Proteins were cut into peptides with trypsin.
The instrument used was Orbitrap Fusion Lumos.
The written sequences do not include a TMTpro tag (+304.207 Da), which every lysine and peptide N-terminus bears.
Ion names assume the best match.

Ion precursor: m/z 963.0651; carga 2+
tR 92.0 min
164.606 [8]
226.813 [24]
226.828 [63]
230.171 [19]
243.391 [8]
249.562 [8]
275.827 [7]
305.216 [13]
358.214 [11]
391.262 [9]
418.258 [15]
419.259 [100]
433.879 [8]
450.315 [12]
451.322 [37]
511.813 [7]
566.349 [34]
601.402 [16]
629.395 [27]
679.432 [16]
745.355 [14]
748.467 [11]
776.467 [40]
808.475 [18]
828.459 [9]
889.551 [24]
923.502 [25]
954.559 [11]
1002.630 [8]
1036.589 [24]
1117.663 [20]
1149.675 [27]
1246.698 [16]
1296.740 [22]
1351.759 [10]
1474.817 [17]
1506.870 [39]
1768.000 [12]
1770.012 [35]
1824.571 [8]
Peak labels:
m/z 451.322: y1
m/z 566.349: y2
m/z 679.432: y3
m/z 808.475: y4
m/z 923.502: y5
m/z 1036.589: y6
m/z 1149.675: y7
m/z 1296.740: y8
m/z 1506.870: y10
m/z 419.259: b1
m/z 629.395: b3
m/z 776.467: b4
m/z 889.551: b5
m/z 1002.630: b6
m/z 1117.663: b7
m/z 1246.698: b8
m/z 1474.817: b10
m/z 391.262: a1
m/z 601.402: a3
m/z 748.467: a4
m/z 954.559: parent-NH3²⁺
m/z 358.214: int(PLF)
m/z 305.216: cleaved tag
Candidates, best first:
1) NPLFLLDEIDK	0.99
PTMs: only the fixed ones
Elemental formula: C77[13C]14H147N15[15N]4O25
Calculated monoisotopic mass: 1924.1167 Da
Mass error: -0.5 ppm
Share of listed intensity explained: 68%
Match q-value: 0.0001
Order not shown by the fragments: P2-L3